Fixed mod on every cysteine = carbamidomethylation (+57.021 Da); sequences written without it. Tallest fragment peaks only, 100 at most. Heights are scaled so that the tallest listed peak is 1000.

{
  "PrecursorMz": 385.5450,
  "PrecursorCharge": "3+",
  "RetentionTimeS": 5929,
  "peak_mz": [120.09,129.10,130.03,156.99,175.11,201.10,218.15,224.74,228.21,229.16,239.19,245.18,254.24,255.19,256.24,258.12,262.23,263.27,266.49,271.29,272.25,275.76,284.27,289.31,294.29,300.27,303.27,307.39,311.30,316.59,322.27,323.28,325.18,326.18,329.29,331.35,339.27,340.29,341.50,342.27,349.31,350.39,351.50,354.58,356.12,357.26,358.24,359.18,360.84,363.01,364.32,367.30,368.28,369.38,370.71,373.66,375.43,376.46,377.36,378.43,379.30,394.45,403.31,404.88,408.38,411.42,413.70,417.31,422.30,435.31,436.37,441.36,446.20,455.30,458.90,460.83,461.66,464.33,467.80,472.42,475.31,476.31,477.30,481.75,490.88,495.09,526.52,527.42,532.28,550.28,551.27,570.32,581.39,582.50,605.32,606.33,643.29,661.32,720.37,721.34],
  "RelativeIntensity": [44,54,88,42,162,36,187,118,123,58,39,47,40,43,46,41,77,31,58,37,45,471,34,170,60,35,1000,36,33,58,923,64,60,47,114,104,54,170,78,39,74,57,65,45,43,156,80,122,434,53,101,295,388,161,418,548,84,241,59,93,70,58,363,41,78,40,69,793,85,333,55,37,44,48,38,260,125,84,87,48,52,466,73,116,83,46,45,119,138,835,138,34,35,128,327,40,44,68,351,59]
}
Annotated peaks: 175.11 is y1 +R | 322.27 is y2 +F | 435.31 is y3 +L | 218.15 is y3++ | 550.28 is y4 +D | 275.76 is y4++ | 340.29 is y5++ +E | 464.33 is y7++ +TF | 228.21 is b2 +KV | 329.29 is b3 +T | 476.31 is b4 +F | 605.32 is b5 +E | 303.27 is b5++ | 720.37 is b6 +D | 360.84 is b6++ | 490.88 is b8++ +LF | 532.28 is y4-H2O | 331.35 is y5-H2O++ | 481.75 is b8-H2O++ | 417.31 is b7++ or y3-H2O | 120.09 is F immonium | 436.37 is y3 isotope | 477.30 is b4 isotope | 551.27 is y4 isotope | 606.33 is b5 isotope | 721.34 is b6 isotope
Rank 1: KVTFEDLFR
Conf.: 0.99
Mods: none | Molecular formula: C54H83N13O15 | Theoretical neutral mass: 1153.6132 Da | Precursor error: +0.0 ppm | Intensity explained: 53% | Bonds covered: 7 of 8 | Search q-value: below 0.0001 | Protein match: 28S ribosomal protein S28, mitochondrial (A0A8W8NEB6) | Organism: Magallana gigas

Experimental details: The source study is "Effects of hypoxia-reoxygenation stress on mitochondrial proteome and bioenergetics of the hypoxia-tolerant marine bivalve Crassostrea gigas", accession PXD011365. Origin (species): Magallana gigas. Sample details: material: gill mitochondria; extract: phosphoprotein-enriched mitochondrial proteins. The digestion used trypsin. Method used for fragmentation: CID. The fragment scans are low resolution (about ±0.5 m/z).